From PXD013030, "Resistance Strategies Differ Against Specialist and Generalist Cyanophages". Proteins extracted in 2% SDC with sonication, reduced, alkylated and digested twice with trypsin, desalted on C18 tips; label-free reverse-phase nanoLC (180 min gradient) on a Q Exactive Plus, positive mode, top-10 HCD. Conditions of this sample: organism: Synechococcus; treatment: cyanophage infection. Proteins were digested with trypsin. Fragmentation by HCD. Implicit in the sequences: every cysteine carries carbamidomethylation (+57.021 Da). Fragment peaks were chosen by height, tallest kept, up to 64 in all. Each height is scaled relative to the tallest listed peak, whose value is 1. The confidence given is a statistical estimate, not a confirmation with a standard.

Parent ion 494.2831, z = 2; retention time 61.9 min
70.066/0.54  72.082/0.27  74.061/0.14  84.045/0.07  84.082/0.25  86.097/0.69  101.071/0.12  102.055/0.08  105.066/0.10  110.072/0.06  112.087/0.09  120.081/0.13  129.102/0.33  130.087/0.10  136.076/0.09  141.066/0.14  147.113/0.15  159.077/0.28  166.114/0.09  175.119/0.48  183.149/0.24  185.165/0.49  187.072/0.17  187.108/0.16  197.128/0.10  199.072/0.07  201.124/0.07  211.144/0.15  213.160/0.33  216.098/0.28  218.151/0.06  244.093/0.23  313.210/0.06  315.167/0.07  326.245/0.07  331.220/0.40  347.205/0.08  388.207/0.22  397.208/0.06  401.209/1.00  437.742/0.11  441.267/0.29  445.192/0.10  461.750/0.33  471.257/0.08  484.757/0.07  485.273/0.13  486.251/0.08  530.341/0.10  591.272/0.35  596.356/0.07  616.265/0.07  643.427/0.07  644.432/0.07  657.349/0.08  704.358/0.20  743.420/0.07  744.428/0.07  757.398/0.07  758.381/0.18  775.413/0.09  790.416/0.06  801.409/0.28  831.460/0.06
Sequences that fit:
#1 LVLSEDRR, probability 0.95
Mods: none; Formula: C41H74N14O14; Calculated mass: 986.5509 Da; Explained intensity: 35%; Cleavages seen: 5 of 7; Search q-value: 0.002
Labelled peaks: 175.119 y1, 331.220 y2, 775.413 y6, 388.207 y6^2+, 437.742 y7^2+, 213.160 b2, 326.245 b3, 657.349 b6, 313.210 y2-18, 757.398 y6-18, 758.381 y6-17, 185.165 a2, 485.273 precursor-18^2+, 445.192 int. LSED, 72.082 imm(V), 84.045 imm(E-18), 86.097 imm(L/I), 102.055 imm(E), 112.087 imm(R-17)
Another precursor seems to contribute: GEPLEDTAR, charge 2, m/z 494.24; its peaks: 187.072 b2, 347.205 y3, 397.208 b4, 591.272 y5, 704.358 y6, 801.409 y7